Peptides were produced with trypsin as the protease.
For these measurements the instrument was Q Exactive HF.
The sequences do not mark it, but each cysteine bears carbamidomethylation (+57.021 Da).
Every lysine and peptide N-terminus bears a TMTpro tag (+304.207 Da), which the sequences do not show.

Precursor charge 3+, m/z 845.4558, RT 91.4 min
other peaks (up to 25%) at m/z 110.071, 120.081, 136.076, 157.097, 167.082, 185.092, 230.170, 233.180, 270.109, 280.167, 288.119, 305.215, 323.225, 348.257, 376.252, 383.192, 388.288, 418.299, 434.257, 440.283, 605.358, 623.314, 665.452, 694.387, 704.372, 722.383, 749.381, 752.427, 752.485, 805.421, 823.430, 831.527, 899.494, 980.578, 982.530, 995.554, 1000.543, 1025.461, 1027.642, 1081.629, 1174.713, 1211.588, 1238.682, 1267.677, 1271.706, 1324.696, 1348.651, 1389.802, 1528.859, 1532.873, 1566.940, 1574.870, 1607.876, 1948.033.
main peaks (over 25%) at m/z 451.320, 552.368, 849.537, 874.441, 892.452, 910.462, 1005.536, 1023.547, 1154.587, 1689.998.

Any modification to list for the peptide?
No modification to report.

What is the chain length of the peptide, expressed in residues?
It contains 18 residues.

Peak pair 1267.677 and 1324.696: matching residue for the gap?
The gap amounts to 57.019; the matching residue is glycine (G) at residue mass 57.021.

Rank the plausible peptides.
ACSVTSLMLGETMPSITK (firm)

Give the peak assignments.
157.10 -> internal PS-CO; 167.08 -> internal PS-H2O; 185.09 -> internal PS; 270.11 -> internal GET-H2O; 288.12 -> internal GET; 305.22 -> cleaved tag; 348.26 -> a1; 376.25 -> b1; 451.32 -> y1; 552.37 -> y2; 623.31 -> b3; 665.45 -> y3; 694.39 -> a4; 704.37 -> b4-H2O; 722.38 -> b4; 752.49 -> y4; 805.42 -> b5-H2O; 823.43 -> b5; 831.53 -> y5-H2O; 849.54 -> y5; 892.45 -> b6-H2O; 910.46 -> b6; 980.58 -> y6; 995.55 -> a7; 1005.54 -> b7-H2O; 1023.55 -> b7; 1081.63 -> y7; 1154.59 -> b8; 1267.68 -> b9; 1324.70 -> b10; 1607.88 -> y12-NH3